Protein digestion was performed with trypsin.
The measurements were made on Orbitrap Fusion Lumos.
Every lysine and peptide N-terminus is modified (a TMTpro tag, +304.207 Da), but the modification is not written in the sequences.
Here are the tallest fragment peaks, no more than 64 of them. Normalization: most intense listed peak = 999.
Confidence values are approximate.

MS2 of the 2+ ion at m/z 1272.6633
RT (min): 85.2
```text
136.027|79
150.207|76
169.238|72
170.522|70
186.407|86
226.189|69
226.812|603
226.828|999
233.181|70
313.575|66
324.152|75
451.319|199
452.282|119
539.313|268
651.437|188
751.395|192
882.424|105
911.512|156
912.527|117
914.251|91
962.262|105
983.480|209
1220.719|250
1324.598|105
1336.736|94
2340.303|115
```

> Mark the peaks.
451.319 y1; 452.282 b1; 539.313 b2; 651.437 y3; 751.395 b4; 882.424 b5; 911.512 y5; 983.480 b6; 1220.719 y8; 1324.598 b9

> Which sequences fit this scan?
FSPDMTPEDPIVMESIK - very high, 99%

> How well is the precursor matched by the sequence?
The computed m/z is 1272.6647; the error is therefore -1.1 ppm.

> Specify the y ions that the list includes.
y1, y3, y5 and y8.

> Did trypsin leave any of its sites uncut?
No missed cleavages.

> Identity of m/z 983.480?
Ion b6 is the peak at m/z 983.480: the first 6 residues (FSPDMT), charge 1+.